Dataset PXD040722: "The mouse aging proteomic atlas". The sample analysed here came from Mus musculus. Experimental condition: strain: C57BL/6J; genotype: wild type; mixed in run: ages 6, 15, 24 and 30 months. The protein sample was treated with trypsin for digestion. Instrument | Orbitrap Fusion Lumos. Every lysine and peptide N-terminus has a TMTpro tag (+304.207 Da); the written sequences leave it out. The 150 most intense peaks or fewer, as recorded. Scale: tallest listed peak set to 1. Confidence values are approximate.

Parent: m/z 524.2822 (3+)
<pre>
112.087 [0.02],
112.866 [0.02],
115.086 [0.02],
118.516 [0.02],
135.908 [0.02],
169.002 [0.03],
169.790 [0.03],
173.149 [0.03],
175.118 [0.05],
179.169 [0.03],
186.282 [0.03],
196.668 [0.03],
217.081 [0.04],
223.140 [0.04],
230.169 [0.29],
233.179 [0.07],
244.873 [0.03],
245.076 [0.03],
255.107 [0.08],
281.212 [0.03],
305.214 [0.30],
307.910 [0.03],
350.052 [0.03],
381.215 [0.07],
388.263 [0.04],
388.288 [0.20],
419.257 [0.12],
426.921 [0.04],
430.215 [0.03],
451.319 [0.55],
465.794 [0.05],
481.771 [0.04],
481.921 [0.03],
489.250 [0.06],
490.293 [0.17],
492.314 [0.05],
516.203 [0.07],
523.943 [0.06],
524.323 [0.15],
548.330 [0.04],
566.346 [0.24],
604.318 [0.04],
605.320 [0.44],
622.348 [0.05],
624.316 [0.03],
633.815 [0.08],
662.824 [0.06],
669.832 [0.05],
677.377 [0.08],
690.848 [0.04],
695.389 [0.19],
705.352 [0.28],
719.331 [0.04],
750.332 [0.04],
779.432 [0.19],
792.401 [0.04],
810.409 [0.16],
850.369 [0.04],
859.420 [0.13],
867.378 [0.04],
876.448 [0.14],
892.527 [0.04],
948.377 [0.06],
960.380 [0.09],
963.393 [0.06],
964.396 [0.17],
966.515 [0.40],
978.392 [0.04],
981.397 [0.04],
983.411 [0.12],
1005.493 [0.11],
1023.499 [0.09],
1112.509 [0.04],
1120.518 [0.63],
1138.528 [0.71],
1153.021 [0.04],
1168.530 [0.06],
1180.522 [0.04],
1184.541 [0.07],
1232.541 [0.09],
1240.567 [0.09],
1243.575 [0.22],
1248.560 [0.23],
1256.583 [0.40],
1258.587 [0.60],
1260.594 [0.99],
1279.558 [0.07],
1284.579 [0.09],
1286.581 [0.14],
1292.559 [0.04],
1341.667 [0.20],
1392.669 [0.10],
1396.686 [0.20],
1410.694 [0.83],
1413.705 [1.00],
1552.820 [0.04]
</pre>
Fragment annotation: immonium R-NH3 (112.087), whole tag (305.214), b4++ (381.215), b1 (419.257), b5-NH3++ (430.215), y1 (451.319), b2 (490.293), internal-DRDE (516.203), y2-H2O (548.330), y2 (566.346), b3 (605.320), y3-H2O (677.377), y3 (695.389), y4-H2O (792.401), y4 (810.409), b5-NH3 (859.420), b5 (876.448), y5 (966.515), b6 (1005.493), b7 (1120.518)
Peptide: NADRDEDK, probability 99%
Mods: only the fixed ones; Formula: C52[13C]14H109N15[15N]4O24; Calculated monoisotopic mass: 1569.8244 Da; Error: +0.2 ppm; Share of listed intensity explained: 29%; Cleavages seen: 7 of 7